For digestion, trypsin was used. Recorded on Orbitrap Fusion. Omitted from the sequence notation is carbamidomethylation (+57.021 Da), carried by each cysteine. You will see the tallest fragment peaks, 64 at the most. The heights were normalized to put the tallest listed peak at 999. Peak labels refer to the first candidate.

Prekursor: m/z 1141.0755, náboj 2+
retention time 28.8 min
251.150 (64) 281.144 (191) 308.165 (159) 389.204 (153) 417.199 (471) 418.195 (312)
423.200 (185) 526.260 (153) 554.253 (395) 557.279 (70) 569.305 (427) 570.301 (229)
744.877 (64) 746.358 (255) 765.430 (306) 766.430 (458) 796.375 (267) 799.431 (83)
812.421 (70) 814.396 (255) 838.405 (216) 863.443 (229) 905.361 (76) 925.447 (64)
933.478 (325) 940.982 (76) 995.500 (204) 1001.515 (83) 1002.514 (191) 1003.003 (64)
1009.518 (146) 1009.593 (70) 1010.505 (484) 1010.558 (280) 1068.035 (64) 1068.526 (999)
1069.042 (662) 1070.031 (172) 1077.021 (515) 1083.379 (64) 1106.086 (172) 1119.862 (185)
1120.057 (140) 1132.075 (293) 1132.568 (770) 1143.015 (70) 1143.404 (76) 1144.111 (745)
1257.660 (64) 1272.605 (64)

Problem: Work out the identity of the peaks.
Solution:
569.305	y5
765.430	y7
1257.660	y11
1001.515	y17++
1070.031	y18++
417.199	b4
554.253	b5
796.375	b7
1272.605	b11
925.447	b16++
1010.505	b18++
1068.035	b19++
389.204	a4
526.260	a5
1132.075	p-H2O++
1132.568	p-NH3++
423.200	int. HGLD

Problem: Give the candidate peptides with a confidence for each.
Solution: AAHHHIEEVFTPFPVHGLDK
Confidence in the match: 99%